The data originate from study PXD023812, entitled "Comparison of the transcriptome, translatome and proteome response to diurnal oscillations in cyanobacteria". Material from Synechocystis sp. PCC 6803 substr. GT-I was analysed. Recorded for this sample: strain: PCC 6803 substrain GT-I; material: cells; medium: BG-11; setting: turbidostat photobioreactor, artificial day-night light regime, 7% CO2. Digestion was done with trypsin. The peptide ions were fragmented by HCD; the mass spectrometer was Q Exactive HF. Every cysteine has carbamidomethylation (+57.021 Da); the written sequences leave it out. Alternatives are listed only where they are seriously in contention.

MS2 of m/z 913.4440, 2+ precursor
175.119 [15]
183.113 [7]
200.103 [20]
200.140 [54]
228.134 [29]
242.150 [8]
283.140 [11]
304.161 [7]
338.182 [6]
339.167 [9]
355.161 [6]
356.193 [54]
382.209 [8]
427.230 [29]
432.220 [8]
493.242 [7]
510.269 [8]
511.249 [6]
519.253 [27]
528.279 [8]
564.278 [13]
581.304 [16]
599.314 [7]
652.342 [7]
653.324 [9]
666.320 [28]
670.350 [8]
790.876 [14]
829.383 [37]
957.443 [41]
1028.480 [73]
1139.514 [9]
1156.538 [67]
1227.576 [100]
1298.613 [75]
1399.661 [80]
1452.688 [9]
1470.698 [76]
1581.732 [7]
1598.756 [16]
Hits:
1) NLQATAAQAQYFSQER | 0.99
PTMs: none
Molecular formula: C78H120N24O27
Calculated monoisotopic mass: 1824.8755 Da
Mass error: -1.1 ppm
Cleavages seen: 14 of 15
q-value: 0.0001
Source protein: Slr0250 protein (slr0250, P72709)
Measured neutral mass: 1824.873 Da
Residues the ladder does not order: N1-L2
Peak labels: y10 at 1227.576; y12 at 1399.661; y13 at 1470.698; y11 at 1298.613; y8 at 1028.480; y9 at 1156.538; b3 at 356.193; a2 at 200.140; y7 at 957.443; y6 at 829.383; b4 at 427.230; b2 at 228.134; y5 at 666.320; y4 at 519.253; internal QA at 200.103; y14 at 1598.756; b6-18 at 581.304; y1 at 175.119; y14-18(2+) at 790.876; b7-17 at 653.324; y9-17 at 1139.514; y13-18 at 1452.688; b3-17 at 339.167; b5 at 528.279; b5-18 at 510.269; y3 at 432.220; internal LQ at 242.150; b7 at 670.350; y2 at 304.161; y14-17 at 1581.732; b6 at 599.314; b7-18 at 652.342; b5-17 at 511.249; b3-18 at 338.182